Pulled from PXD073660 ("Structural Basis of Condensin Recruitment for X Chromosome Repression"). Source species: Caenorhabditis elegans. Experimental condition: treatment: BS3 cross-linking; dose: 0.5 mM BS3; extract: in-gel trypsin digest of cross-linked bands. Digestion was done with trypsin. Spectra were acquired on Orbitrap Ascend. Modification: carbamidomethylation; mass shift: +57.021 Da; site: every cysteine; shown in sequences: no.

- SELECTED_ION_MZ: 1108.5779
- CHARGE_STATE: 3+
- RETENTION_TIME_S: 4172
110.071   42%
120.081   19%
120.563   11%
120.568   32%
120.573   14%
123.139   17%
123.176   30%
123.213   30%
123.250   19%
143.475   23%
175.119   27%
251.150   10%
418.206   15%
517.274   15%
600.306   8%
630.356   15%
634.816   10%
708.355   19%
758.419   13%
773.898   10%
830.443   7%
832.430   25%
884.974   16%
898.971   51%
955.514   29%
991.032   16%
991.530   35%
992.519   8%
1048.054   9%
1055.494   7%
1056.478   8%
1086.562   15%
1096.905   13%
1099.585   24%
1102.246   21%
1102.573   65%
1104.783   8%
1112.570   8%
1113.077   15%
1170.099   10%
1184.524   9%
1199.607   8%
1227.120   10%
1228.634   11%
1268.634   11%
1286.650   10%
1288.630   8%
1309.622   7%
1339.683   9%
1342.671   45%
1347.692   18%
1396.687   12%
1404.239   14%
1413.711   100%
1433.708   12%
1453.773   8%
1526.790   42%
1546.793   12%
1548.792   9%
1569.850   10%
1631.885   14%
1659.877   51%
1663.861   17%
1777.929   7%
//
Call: unknown
Neutral mass: 3322.712 Da